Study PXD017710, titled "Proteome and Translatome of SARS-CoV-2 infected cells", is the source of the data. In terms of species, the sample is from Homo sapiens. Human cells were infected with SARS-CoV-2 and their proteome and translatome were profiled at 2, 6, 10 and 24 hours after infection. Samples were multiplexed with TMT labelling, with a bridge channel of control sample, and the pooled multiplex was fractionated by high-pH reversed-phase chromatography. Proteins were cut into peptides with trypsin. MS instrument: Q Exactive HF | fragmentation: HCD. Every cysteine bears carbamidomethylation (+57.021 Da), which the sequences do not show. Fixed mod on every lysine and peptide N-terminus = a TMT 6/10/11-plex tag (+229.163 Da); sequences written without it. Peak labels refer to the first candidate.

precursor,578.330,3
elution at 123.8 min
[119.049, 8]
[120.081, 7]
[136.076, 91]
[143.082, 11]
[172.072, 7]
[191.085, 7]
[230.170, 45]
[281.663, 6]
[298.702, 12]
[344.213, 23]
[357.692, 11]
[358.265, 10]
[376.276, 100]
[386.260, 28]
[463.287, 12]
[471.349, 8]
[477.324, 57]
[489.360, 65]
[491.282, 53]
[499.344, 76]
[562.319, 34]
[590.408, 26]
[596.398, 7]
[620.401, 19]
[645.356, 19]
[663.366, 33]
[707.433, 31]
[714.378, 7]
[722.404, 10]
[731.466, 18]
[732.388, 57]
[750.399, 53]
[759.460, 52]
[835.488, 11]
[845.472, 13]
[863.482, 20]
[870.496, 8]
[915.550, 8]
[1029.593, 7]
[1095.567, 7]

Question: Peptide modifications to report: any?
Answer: No, nothing to report.

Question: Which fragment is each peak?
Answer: F immonium = 120.08; Y immonium = 136.08; intact tag = 230.17; b1 = 344.21; y1-H2O = 358.27; y1 = 376.28; a2 = 463.29; y2-H2O = 471.35; y2 = 489.36; b2 = 491.28; b3 = 562.32; y3 = 620.40; b4-H2O = 645.36; b4 = 663.37; y4 = 707.43; a5 = 722.40; b5-H2O = 732.39; b5 = 750.40; a6 = 835.49; b6-H2O = 845.47; b6 = 863.48; y5 = 870.50; b8-H2O = 1095.57

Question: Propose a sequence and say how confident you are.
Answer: NFATSLYSMIK
Confidence: confident, 99%
Other candidates: n/a

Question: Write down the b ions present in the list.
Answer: b1, b2, b3, b4, b5 and b6.

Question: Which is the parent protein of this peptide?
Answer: Annexin A5 (ANXA5, P08758), residues 291 to 301.

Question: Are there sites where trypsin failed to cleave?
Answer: None present.

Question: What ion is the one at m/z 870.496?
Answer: What appears at m/z 870.496 is y5, namely the last 5 residues (YSMIK), charge 1+.